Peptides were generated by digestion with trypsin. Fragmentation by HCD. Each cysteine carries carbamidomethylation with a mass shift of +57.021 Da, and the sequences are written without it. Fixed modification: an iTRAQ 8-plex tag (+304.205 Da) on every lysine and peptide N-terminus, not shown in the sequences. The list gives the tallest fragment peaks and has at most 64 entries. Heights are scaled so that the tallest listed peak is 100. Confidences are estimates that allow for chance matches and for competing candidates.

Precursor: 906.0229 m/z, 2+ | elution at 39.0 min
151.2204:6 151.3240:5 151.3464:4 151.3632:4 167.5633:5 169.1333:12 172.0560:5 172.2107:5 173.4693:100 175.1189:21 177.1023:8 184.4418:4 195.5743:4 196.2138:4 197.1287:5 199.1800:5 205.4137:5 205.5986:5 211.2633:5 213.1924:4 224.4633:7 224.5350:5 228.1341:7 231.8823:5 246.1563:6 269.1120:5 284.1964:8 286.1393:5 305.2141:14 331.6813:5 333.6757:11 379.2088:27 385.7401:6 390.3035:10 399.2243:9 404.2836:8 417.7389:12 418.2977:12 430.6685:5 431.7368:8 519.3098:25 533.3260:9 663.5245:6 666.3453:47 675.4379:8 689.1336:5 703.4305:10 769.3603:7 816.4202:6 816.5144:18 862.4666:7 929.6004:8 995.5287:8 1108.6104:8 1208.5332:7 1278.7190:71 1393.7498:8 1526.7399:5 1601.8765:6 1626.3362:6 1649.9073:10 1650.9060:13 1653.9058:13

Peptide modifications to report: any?
No, there is none to report.

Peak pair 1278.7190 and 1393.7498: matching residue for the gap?
The spacing comes out at 115.0308. That corresponds to aspartate (D), residue mass 115.0269.

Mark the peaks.
175.1189 is y1 | 379.2088 is y3 | 769.3603 is y7 | 995.5287 is y9 | 1108.6104 is y10 | 1278.7190 is y12 | 1393.7498 is y13 | 418.2977 is b1 | 533.3260 is b2 | 703.4305 is b4 | 816.5144 is b5 | 929.6004 is b6 | 390.3035 is a1 | 675.4379 is a4 | 228.1341 is int LGG | 284.1964 is int GLI | 286.1393 is int DGL | 399.2243 is int DGLI | 305.2141 is whole tag

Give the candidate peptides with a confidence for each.
LDGLIILGGFEGFR [99%]

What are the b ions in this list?
b1, b2, b4, b5 and b6.

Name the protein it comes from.
ATP-dependent 6-phosphofructokinase subunit alpha (PFK1, P16861), residues 684 to 697.

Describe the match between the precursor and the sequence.
m/z (calc) = 906.0221; error = +0.9 ppm.